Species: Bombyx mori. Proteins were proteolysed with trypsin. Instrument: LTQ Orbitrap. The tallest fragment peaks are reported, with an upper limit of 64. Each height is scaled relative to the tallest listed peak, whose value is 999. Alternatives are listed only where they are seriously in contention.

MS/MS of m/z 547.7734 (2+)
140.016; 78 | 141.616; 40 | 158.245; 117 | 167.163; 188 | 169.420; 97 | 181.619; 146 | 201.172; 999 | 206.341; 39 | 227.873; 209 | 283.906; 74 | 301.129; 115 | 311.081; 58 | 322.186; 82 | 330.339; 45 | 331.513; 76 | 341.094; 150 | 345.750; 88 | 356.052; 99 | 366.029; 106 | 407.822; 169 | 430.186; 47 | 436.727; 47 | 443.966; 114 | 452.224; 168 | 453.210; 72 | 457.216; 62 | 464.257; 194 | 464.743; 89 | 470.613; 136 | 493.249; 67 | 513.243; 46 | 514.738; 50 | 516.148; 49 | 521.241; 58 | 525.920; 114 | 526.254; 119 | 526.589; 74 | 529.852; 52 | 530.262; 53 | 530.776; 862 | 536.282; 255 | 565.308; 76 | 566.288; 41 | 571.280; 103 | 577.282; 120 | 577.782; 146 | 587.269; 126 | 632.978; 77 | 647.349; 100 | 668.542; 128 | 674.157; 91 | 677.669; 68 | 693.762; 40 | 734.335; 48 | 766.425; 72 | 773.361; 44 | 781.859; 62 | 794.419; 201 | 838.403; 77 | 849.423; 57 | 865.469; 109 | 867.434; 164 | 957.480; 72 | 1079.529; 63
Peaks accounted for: y6 794.419; b2 301.129; y5 647.349; y2 322.186; y7 957.480; b3-H2O 430.186; b6 773.361
Best candidate: HYFPVQ[Deamidated]FR
Est. probability: 70%
Other candidates: none
Neutral mass: 1093.532 Da